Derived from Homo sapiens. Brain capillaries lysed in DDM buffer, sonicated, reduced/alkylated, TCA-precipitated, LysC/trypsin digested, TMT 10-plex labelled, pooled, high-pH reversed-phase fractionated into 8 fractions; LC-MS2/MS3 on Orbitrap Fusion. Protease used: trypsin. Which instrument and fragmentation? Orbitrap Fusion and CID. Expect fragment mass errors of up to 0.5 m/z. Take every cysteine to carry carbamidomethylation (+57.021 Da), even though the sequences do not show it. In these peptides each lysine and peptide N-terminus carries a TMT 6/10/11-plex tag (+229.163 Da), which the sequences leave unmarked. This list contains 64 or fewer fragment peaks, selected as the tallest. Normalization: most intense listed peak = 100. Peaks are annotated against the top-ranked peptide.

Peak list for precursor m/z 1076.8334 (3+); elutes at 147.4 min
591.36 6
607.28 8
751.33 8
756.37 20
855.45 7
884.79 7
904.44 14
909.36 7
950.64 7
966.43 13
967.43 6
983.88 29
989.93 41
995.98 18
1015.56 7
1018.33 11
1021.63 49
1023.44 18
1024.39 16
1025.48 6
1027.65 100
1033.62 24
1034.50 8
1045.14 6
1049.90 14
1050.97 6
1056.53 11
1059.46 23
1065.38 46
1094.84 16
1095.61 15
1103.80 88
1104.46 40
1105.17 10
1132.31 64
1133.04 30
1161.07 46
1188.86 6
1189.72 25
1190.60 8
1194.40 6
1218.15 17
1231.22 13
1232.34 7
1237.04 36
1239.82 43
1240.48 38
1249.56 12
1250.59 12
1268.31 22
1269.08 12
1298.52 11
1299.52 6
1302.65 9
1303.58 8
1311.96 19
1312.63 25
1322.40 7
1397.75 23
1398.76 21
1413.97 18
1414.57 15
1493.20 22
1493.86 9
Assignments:
m/z 607.28: y6
m/z 751.33: y8 +GS
m/z 909.36: y10 +GT
m/z 966.43: y11 +G
m/z 1023.44: y12 +G
m/z 1018.33: y21++
m/z 1194.40: b8
m/z 1322.40: b9 +Q
m/z 1103.80: b17++
m/z 1132.31: b18++ +G
m/z 1239.82: b21++ +GGT
m/z 1268.31: b22++ +G
m/z 1311.96: b23++ +S
m/z 1413.97: b25++ +GM(ox)
m/z 1302.65: b23-H2O++
m/z 967.43: y11 isotope
Candidates:
1) EAESCDCLQGFQLTHSLGGGTGSGM(ox)GTLL | 80%
Measured neutral mass: 3227.478 Da